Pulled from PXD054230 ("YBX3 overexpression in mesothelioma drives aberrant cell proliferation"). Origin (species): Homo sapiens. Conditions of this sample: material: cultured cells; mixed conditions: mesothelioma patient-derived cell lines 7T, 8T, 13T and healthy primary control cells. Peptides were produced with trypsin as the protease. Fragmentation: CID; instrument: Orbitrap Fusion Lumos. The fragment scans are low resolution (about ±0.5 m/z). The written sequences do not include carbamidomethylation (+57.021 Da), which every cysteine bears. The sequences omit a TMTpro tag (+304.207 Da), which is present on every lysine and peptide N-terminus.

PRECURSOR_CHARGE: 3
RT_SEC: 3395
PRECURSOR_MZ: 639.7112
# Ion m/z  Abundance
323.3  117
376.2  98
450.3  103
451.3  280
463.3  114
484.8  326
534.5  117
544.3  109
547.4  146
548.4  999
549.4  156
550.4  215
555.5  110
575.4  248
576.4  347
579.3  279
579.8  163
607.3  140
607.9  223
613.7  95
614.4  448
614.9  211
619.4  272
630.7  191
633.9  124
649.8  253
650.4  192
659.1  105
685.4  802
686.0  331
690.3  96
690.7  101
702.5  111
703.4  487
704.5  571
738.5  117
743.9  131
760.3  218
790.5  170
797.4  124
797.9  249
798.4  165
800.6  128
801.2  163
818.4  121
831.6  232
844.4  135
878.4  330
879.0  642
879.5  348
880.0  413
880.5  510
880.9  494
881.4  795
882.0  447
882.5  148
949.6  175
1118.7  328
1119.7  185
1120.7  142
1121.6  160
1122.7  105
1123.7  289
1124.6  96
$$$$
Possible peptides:
1. AVSGIVHMQAAPK (0.99)
PTMs: only the fixed ones; Precursor mass error: -2.4 ppm; Intensity explained: 30%; Source protein: 11-beta-hydroxysteroid dehydrogenase 1 (HSD11B1, P28845); Species: Homo sapiens; Residues whose order the peaks leave open: V2-V6
Peak assignments: y_1 = 451.3 | y_2 = 548.4 | y_4 = 690.3 | y_5 = 818.4 | y_6 = 949.6 | b_1 = 376.2 | b_6 = 831.6 | b_7(2+) = 484.8 | b_8(2+) = 550.4 | b_9(2+) = 614.4 | b_11(2+) = 685.4 | a_3 = 534.5 | y_7(2+) or b_3-H2O = 544.3 | y_3 or b_4 = 619.4 | b_10(2+) or y_9(2+) = 649.8 | parent-H2O(3+) = 633.9 | y_2 M+1 = 549.4